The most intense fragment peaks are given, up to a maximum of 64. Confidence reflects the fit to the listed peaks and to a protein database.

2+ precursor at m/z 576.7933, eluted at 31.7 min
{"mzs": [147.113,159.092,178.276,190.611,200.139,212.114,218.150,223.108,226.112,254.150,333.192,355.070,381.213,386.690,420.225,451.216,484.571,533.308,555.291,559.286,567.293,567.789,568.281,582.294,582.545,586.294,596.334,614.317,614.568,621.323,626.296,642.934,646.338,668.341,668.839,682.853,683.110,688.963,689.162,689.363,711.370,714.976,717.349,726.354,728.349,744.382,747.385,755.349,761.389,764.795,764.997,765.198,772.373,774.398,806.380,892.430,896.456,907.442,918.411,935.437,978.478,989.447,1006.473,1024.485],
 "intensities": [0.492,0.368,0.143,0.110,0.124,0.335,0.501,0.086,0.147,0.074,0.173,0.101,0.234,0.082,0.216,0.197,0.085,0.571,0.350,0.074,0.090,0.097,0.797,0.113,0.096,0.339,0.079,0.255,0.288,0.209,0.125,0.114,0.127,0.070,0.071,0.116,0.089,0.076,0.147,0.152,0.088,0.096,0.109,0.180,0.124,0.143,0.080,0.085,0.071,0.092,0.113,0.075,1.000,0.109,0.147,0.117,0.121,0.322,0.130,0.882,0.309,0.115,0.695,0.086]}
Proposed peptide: [Carbamyl]-GRDLTWYAK
Assignment confidence: moderate
Other possibilities: none close
Measured neutral mass: 1151.572 Da
Assignments: 147.113 (y1); 218.150 (y2); 381.213 (y3); 567.293 (y4); 668.341 (y5); 896.456 (y7); 586.294 (b5); 772.373 (b6); 386.690 (b6(2+)); 935.437 (b7); 1006.473 (b8); 200.139 (y2-18); 755.349 (b6-17); 918.411 (b7-17); 989.447 (b8-17); 744.382 (a6); 907.442 (a7); 978.478 (a8); 567.789 (parent-18(2+)); 568.281 (parent-17(2+)); 159.092 (W immonium)

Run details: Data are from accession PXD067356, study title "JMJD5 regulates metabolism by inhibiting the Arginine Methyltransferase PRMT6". Species in the dataset: Homo sapiens and Mus musculus. Recorded for this sample: genotype: JMJD5 catalytically dead mutant. Proteins were digested with trypsin. Setup: Orbitrap Fusion Lumos, HCD.